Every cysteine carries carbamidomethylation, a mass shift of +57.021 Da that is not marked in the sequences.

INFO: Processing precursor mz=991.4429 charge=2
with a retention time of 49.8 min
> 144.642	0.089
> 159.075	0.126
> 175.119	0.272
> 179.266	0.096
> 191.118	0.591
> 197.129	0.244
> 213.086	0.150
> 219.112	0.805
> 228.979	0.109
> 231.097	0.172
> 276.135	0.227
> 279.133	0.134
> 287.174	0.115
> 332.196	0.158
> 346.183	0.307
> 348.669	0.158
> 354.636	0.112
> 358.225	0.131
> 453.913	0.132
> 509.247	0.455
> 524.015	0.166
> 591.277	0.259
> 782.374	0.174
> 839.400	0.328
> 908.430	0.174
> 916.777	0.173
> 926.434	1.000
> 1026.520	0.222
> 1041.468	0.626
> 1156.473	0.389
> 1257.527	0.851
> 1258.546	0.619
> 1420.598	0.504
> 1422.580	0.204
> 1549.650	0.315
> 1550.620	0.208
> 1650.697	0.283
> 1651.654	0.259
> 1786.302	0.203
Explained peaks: 175.119 (y_1 +R), 346.183 (y_3 +GN), 509.247 (y_4 +Y), 782.374 (y_7 +SSV), 839.400 (y_8 +G), 926.434 (y_9 +S), 1041.468 (y_10 +D), 1156.473 (y_11 +D), 1257.527 (y_12 +T), 1420.598 (y_13 +Y), 1549.650 (y_14 +E), 1650.697 (y_15 +T), 219.112 (b_2 +AF), 332.196 (b_3 +L), 908.430 (y_9-H2O), 191.118 (a_2), 213.086 (internal TE-H2O), 231.097 (internal TE)
Peptide call: AFLTEYTDDSGSSVYGNR, 99%
PTMs: none
Elemental formula: C85H124N22O33
Theoretical neutral mass: 1980.8701 Da
Error: +0.6 ppm
Matched intensity: 65%
Protein: DNA replication licensing factor MCM2 (MMYC01_200308, A0A175WE06)
Position in protein: 219-236
Organism: Madurella mycetomatis
Precursor neutral mass: 1980.871 Da

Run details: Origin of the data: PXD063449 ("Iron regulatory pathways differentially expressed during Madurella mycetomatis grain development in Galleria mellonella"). Species: Madurella mycetomatis. Sample details: strain: MM55; material: mycelia; treatment: iron limitation; time: 7 days; medium: iron-deplete yeast nitrogen base with glucose and glutamine, pH 6.5; extract: SDS lysate, FASP tryptic digest. Digestion was done with trypsin. Instrument: Q Exactive, HCD.